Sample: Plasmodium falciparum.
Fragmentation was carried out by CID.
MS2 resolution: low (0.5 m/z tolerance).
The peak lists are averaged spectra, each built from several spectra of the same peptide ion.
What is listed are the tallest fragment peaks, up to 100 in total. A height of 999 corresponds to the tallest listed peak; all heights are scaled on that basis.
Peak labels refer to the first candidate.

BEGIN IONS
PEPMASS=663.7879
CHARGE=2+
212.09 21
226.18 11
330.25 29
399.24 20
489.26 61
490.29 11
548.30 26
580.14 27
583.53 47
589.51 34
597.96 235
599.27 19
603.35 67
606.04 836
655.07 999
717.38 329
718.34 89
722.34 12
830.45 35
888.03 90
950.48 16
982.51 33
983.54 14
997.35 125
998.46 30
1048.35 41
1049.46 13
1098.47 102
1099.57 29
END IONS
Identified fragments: 212.09: b2-NH3, 330.25: b3, 399.24: b4-H3PO4, 489.26: y4, 490.29: y4 13C, 597.96: y10-H2O++, 603.35: y5, 655.07: prec-H2O++, 717.38: y6, 718.34: y6 13C, 830.45: y7, 997.35: y8, 998.46: y8 13C, 1048.35: b9-NH3, 1049.46: b9-NH3 13C, 1098.47: y9, 1099.57: y9 13C
Peptide call: NNTS(+79.97)INNNIDK (0.95)
Mods: phosphorylation on S4
Elemental formula: C49H84N17O24P
Share of listed intensity explained: 66%
Bond coverage: 6 of 10
Order taken from the database: N8-K11